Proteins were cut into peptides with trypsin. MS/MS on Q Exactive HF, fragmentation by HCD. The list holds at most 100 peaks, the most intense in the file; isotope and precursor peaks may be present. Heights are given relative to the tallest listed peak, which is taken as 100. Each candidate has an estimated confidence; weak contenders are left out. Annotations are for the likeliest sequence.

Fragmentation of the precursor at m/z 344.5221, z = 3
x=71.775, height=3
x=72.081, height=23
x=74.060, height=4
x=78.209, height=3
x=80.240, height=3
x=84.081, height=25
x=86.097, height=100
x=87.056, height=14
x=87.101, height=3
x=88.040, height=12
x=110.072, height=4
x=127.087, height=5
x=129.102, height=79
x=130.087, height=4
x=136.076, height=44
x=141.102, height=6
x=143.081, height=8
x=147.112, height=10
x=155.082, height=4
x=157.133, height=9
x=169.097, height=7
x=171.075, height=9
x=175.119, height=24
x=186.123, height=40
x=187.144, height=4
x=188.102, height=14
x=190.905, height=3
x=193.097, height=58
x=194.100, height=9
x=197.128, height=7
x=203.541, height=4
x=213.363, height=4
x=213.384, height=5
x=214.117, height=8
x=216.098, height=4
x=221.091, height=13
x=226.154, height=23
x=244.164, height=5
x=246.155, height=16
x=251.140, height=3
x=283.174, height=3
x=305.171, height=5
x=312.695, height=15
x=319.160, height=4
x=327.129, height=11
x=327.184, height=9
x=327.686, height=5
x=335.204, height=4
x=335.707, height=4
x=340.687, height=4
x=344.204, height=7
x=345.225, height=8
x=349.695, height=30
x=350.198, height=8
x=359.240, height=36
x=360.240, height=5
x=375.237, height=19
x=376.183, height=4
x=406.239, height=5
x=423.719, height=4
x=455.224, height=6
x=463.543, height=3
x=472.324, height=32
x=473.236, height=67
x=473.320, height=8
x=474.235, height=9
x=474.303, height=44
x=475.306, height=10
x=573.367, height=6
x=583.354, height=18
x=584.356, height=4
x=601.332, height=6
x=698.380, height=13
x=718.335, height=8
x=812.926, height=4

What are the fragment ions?
y1 +K: 147.112
y1^2: 74.060
y3 +GD: 319.160
y4 +G: 376.183
y5 +P: 473.236
y6 +K: 601.332
y7 +P: 698.380
y7^2: 349.695
y8^2 +I: 406.239
b2 +GY: 221.091
y1-H2O: 129.102
y1-NH3: 130.087
y5-H2O: 455.224
y7-H2O^2: 340.687
a2: 193.097
int(KPG): 283.174
int(PGGD): 327.129
imm(K-NH3): 84.081
imm(L/I): 86.097
imm(D): 88.040
imm(Y): 136.076
imm(L/I)+i: 87.101
a2+i: 194.100
y7^2+i: 350.198
y5+i: 474.235

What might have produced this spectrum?
GYIPKPGGDK
Match probability: 0.99

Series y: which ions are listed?
y1, y3, y4, y5, y6, y7 and y8.

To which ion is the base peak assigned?
The identity of the m/z 86.097 peak is imm(L/I): the immonium ion of leucine or isoleucine.

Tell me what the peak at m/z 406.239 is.
The peak at m/z 406.239 is assigned to y8^2, which represents the last 8 residues (IPKPGGDK), charge 2+.

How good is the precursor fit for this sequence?
Against the calculated m/z of 344.5222, the error is -0.3 ppm.